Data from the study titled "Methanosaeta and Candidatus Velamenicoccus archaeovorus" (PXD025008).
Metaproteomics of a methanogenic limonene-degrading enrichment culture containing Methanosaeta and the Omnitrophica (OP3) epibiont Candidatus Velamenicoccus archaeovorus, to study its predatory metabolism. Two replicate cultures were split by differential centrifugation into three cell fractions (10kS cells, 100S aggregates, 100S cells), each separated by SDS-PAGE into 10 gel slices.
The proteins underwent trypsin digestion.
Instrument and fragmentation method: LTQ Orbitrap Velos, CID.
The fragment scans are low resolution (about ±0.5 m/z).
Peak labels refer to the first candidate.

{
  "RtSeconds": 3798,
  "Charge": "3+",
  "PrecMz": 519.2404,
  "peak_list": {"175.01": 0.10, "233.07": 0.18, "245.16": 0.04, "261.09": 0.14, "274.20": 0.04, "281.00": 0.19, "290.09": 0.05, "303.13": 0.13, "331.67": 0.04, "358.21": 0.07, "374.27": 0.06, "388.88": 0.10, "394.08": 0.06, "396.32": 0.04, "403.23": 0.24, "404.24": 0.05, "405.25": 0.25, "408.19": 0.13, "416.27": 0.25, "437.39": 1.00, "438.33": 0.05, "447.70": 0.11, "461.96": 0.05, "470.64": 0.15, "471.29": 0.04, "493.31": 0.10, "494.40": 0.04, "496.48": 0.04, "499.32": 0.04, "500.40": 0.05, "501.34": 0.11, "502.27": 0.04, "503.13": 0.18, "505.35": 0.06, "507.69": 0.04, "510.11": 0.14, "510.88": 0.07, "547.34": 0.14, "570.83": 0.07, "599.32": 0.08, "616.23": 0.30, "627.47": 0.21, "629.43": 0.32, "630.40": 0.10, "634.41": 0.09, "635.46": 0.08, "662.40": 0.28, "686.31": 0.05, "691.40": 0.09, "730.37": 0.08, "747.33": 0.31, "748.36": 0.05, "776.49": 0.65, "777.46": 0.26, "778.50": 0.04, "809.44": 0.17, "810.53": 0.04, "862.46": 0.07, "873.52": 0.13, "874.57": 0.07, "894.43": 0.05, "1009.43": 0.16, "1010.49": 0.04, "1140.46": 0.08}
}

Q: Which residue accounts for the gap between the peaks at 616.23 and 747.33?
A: The gap is 131.10, which matches methionine (M), residue mass 131.04.

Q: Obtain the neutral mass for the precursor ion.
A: 1554.699 Da. Working: subtract the proton mass 1.00728 from the m/z, then multiply by 3.

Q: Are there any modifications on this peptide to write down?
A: No, none to report.

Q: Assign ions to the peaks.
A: y1 (175.01), y4++ (274.20), y2 (303.13), y5++ (331.67), b7++ (374.27), y6-H2O++ (396.32), y6++ (405.25), y3 (416.27), b8++ (447.70), y7++ (470.64), b9++ (505.35), y4 (547.34), b10++ (570.83), b6 (616.23), b11++ (627.47), y5 (662.40), y11++ (686.31), b12++ (691.40), b7 (747.33), b7 M+1 (748.36), y6 (809.44), y6 M+1 (810.53), b8 (894.43), b9 (1009.43), b9 M+1 (1010.49), b10 (1140.46)

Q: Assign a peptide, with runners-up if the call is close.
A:
* LAENGMMFDMLQR: 99%

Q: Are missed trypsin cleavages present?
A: Zero missed sites.

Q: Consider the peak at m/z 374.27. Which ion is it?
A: That's b7++ at m/z 374.27, in other words the first 7 residues (LAENGMM), charge 2+.